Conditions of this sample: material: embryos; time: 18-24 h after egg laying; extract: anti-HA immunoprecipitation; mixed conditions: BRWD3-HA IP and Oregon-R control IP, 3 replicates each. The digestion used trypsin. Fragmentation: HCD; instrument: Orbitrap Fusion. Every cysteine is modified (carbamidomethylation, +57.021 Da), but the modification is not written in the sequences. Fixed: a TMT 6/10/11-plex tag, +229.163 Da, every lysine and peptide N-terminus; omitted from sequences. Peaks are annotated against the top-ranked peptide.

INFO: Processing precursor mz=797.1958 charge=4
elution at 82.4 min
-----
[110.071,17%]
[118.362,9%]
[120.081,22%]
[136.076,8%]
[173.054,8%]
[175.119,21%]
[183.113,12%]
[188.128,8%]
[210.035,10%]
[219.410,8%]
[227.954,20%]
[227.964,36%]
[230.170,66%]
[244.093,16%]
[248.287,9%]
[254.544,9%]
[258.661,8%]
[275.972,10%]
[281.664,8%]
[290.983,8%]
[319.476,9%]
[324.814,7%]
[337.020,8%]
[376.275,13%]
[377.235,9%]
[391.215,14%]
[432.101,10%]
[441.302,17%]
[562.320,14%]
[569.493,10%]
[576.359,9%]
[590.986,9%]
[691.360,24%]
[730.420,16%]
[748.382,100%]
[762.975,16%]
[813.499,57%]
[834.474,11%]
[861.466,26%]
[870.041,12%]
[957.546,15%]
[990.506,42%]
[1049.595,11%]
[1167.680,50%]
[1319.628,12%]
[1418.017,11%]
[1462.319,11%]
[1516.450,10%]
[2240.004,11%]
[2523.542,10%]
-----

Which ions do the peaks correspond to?
175.119 -> y1, 730.420 -> y7, 957.546 -> y9, 1167.680 -> y11, 762.975 -> y12++, 813.499 -> y13++, 870.041 -> y14++, 562.320 -> b4, 691.360 -> b5, 748.382 -> b6, 861.466 -> b7, 990.506 -> b8, 1319.628 -> b11, 244.093 -> int. DQ, 120.081 -> F immonium, 230.170 -> cleaved tag

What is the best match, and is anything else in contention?
AFGGEGIEVDDQITKPLNLANSAVLR
Estimated confidence: 0.99